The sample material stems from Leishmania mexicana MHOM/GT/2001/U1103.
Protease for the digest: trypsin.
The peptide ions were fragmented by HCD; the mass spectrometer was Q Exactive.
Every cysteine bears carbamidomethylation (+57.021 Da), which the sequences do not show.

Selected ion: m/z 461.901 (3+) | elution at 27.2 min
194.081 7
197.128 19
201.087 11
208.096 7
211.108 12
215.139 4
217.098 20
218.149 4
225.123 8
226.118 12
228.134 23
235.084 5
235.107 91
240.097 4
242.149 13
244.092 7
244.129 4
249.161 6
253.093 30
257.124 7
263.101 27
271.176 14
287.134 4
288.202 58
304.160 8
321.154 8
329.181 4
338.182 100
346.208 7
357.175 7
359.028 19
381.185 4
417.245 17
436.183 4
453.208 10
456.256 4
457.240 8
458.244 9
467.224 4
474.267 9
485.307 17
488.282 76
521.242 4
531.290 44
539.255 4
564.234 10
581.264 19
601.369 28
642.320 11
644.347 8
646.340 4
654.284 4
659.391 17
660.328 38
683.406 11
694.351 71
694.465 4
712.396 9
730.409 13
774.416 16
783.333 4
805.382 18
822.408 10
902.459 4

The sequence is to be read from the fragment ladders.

Taking the precursor at m/z 461.901 with its charge of 3+, we get a neutral mass of 1382.681 Da.

The y ladder begins at 19.018 (water plus a proton) and is read from the C-terminus:
y2 288.202: +269.184 = perhaps L/I + R (order unknown)
y3 417.245: +129.043 = E
y4 488.282: +71.037 = A
y5 601.369: +113.087 = L/I
y6 730.409: +129.040 = E
y8 902.459: +172.050 = perhaps D + G (order unknown)
From the final y ion to the full peptide (MH+): 481.23 = a gap that this step does not resolve

Beginning at a proton (1.007), read the b ions from the N-terminus:
b2 253.093: +252.086 = perhaps D + H (order unknown)
b3 381.185: +128.092 = K
b5 539.255: +158.070 = perhaps A + S, or G + T (order unknown)
b6 654.284: +115.029 = D
b7 783.333: +129.049 = E

Across the two ladders, b 381.185 to the complement of y 902.459: 101.05 = T
Across the two ladders, b 539.255 to the complement of y 902.459: 57.02 = G

Sequence with mass gaps: [gap 252.086]KTGDELAE[gap 269.184]. Read L as L or I.

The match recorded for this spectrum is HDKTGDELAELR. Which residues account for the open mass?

The gap of 252.086 is HD, calculated 252.086.
The gap of 269.184 is LR, calculated 269.185.
Its calculated mass is 1382.679 Da, and the precursor gives 1382.681.

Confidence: 99%
Labelled peaks: 235.084 = b2-H2O, 253.093 = b2, 271.176 = y2-NH3, 288.202 = y2, 381.185 = b3, 417.245 = y3, 488.282 = y4, 521.242 = b5-H2O, 539.255 = b5, 601.369 = y5, 654.284 = b6, 712.396 = y6-H2O, 730.409 = y6, 783.333 = b7, 902.459 = y8